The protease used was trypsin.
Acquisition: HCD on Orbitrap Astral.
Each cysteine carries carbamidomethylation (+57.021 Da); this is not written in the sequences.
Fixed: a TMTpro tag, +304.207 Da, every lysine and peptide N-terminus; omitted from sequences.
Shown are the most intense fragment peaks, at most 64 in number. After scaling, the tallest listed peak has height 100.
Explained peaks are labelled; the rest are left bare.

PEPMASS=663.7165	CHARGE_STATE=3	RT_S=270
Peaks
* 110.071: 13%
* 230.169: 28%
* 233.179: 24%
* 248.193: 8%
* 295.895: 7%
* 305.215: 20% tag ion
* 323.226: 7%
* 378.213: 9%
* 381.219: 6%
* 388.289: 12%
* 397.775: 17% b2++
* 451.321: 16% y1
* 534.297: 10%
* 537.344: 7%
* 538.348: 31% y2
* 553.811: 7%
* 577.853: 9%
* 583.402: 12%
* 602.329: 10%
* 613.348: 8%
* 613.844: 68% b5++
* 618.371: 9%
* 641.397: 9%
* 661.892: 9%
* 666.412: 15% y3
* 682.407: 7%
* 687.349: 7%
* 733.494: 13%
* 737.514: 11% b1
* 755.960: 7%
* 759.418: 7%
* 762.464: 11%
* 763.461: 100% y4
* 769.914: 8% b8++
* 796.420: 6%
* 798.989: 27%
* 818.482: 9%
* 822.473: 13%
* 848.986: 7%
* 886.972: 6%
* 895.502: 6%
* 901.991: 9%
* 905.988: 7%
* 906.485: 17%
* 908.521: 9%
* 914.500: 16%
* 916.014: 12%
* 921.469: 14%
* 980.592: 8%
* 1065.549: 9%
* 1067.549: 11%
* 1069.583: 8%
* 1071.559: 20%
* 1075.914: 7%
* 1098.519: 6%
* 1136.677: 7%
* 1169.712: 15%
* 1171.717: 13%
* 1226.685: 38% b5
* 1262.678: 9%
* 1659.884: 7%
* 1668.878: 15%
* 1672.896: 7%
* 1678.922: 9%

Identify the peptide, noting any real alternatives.
KGWMDPQSK
Reliability: near certain, 99%

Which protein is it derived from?
P2X purinoceptor 7 (P2RX7, Q99572), residues 137 to 145.

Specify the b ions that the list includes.
b1, b2, b5 and b8.

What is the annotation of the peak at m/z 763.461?
What appears at m/z 763.461 is y4, namely the last 4 residues (PQSK), charge 1+.